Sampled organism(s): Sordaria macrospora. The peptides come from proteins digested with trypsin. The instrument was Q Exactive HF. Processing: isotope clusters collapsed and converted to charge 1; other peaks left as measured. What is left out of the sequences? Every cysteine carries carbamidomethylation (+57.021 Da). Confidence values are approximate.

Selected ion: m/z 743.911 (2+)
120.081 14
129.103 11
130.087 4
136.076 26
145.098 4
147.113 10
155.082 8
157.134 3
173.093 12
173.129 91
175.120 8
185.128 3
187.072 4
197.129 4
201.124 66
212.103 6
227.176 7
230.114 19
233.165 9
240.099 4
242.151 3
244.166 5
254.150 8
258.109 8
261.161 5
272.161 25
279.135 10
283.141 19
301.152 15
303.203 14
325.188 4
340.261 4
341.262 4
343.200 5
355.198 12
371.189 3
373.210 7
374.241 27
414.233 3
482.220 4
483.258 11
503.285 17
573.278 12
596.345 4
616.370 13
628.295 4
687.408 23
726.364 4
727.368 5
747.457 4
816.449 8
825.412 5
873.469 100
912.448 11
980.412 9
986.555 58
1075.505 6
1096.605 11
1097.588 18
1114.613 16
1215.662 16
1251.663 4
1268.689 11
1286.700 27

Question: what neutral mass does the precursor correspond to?
Neutral mass: 1485.807 Da; formula: (m/z − 1.00728) × 2.

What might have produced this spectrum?
- TVATQLGEALEAGVK (prob. 0.99)

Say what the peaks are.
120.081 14 ?
129.103 11 y1-H2O
130.087 4 y1-NH3
136.076 26 ?
145.098 4 int(AT-CO)
147.113 10 y1
155.082 8 int(AT-H2O)
157.134 3 int(AL-CO)
173.093 12 int(AT)
173.129 91 a2
175.120 8 ?
185.128 3 int(AL)
187.072 4 int(GE)
197.129 4 ?
201.124 66 b2
212.103 6 int(TQ-H2O)
227.176 7 ?
230.114 19 int(TQ)
233.165 9 ?
240.099 4 int(GEA-H2O)
242.151 3 int(QL)
244.166 5 a3
254.150 8 b3-H2O
258.109 8 int(GEA)
261.161 5 ?
272.161 25 b3
279.135 10 ?
283.141 19 int(ATQ-H2O)
301.152 15 int(ATQ)
303.203 14 y3
325.188 4 int(TQL-H2O)
340.261 4 ?
341.262 4 ?
343.200 5 int(TQL)
355.198 12 b4-H2O
371.189 3 ?
373.210 7 b4
374.241 27 y4
414.233 3 int(ATQL)
482.220 4 ?
483.258 11 b5-H2O
503.285 17 y5
573.278 12 ?
596.345 4 b6-H2O
616.370 13 y6
628.295 4 ?
687.408 23 y7
726.364 4 ?
727.368 5 ?
747.457 4 ?
816.449 8 y8
825.412 5 ?
873.469 100 y9
912.448 11 ?
980.412 9 ?
986.555 58 y10
1075.505 6 ?
1096.605 11 y11-H2O
1097.588 18 y11-NH3
1114.613 16 y11
1215.662 16 y12
1251.663 4 ?
1268.689 11 y13-H2O
1286.700 27 y13